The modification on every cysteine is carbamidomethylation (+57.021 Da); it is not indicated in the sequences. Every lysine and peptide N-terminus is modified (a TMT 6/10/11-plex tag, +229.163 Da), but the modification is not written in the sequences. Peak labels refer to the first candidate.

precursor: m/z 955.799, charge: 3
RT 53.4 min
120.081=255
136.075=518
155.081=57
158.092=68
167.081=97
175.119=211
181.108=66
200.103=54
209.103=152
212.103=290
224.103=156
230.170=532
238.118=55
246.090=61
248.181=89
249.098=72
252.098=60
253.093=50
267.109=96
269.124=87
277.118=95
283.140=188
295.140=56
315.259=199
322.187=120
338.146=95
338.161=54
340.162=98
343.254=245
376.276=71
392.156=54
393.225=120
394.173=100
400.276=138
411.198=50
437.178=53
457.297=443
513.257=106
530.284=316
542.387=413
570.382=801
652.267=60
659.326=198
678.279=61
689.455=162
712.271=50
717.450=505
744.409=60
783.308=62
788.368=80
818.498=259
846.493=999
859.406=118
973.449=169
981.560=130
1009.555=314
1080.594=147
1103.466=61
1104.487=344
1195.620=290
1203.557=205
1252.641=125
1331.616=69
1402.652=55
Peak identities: 175.119 = y1, 322.187 = y2, 393.225 = y3, 530.284 = y4, 659.326 = y5, 788.368 = y6, 859.406 = y7, 973.449 = y8, 1104.487 = y9, 1203.557 = y10, 1331.616 = y11, 1402.652 = y12, 343.254 = b1, 400.276 = b2, 457.297 = b3, 570.382 = b4, 717.450 = b5, 846.493 = b6, 1009.555 = b7, 1080.594 = b8, 1195.620 = b9, 1252.641 = b10, 158.092 = y1-NH3, 513.257 = y4-NH3, 315.259 = a1, 542.387 = a4, 689.455 = a5, 818.498 = a6, 981.560 = a7, 155.081 = internal GP, 181.108 = internal HA-CO, 200.103 = internal AQ, 209.103 = internal HA, 212.103 = internal PN, 246.090 = internal MN, 249.098 = internal EH-H2O, 267.109 = internal EH, 269.124 = internal GPN, 277.118 = internal FE, 283.140 = internal PNA, 338.146 = internal EHA, 340.162 = internal GPNA, 411.198 = internal PNAQ, 120.081 = imm(F), 136.075 = imm(Y), 230.170 = tag ion
Proposed peptide: IGGIFEYADGPNAQVMNAEEHAFR
Estimated probability: 0.99
Also possible: none
PTMs: only the fixed ones
Calculated mass: 2864.3755 Da
Intensity explained: 89%
Cleavages seen: 22 of 23
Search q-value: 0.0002
Source protein: Glutamate receptor ionotropic, kainate 3 (Grik3, P42264)
Protein positions: 38-61
Taxon: Rattus norvegicus

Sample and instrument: The sample was sourced from Rattus norvegicus. Sample conditions: material: whole brain. Peptides were generated by digestion with trypsin. Acquired on Orbitrap Fusion with HCD.